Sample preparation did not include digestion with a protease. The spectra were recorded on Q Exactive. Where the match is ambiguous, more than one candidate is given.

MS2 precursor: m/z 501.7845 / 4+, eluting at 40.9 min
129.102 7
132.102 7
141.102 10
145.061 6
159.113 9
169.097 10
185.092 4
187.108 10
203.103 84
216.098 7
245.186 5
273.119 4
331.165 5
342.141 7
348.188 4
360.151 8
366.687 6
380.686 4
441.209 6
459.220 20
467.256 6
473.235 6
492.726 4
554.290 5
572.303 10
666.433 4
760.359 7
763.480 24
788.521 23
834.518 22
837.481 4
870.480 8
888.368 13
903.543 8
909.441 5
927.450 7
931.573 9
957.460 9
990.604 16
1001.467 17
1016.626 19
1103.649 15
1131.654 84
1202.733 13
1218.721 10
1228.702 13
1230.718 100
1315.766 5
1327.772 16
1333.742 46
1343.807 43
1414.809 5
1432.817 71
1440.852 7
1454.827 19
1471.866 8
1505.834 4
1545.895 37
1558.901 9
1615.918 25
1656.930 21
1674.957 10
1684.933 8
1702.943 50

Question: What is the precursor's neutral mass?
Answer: The expression (m/z − 1.00728) × 4 evaluates to 2003.109 Da.

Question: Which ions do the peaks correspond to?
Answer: 203.10 is y2 +PS | 990.60 is y8 | 1218.72 is y10 +ID | 1333.74 is y11 +D | 1432.82 is y12 +V | 1545.90 is y13 +I | 837.48 is y14^2 +Q | 187.11 is b2 +VS | 331.17 is b4 +GS | 459.22 is b5 +Q | 572.30 is b6 +I | 1702.94 is b15 | 185.09 is y2-H2O | 1414.81 is y12-H2O | 1656.93 is y14-NH3 | 169.10 is b2-H2O | 441.21 is b5-H2O | 554.29 is b6-H2O | 1684.93 is b15-H2O | 159.11 is a2 | 1674.96 is a15 | 145.06 is SG internal | 216.10 is SQ internal | 273.12 is GSQ internal | 360.15 is SGSQ internal

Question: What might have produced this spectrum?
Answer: VSGSQIVDIDKRKYLVPS (99%)